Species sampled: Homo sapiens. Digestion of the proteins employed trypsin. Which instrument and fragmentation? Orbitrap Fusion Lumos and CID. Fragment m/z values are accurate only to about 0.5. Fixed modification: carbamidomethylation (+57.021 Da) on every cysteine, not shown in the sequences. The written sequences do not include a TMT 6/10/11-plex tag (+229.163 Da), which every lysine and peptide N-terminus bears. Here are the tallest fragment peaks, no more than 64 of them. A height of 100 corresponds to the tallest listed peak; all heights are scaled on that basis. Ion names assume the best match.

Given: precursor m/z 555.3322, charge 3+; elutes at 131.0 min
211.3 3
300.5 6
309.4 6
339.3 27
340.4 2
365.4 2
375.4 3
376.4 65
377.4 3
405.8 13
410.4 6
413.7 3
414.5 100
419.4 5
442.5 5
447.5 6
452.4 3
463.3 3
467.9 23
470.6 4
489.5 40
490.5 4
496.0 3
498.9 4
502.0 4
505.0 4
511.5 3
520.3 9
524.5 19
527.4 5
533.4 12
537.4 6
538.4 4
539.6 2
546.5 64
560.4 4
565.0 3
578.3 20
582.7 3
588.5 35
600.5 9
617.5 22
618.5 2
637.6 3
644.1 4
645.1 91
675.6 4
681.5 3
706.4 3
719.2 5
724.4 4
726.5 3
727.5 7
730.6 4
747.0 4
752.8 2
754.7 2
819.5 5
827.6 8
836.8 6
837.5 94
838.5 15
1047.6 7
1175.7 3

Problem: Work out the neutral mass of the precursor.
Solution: 1662.975 Da, which is the difference m/z − 1.00728 multiplied by 3.

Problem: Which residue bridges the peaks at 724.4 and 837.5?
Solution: The peaks are 113.1 apart, matching leucine or isoleucine (L/I) with residue mass 113.1.

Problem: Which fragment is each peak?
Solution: y1 (376.4), y1 isotope (377.4), y5++ (414.5), b5++ (419.4), b6++ (467.9), y2 (489.5), y2 isotope (490.5), b7++ (524.5), b8++ (588.5), y3-NH3 (600.5), y3 (617.5), y3 isotope (618.5), b9++ (645.1), b4-H2O (706.4), b4 (724.4), y4 (730.6), b5-H2O (819.5), y5 (827.6), b5 (837.5), b5 isotope (838.5), b7 (1047.6), b8 (1175.7)

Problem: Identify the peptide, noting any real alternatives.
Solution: MFESLPLQIK
ID confidence: 99%

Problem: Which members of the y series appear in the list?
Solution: y1, y2, y3, y4 and y5.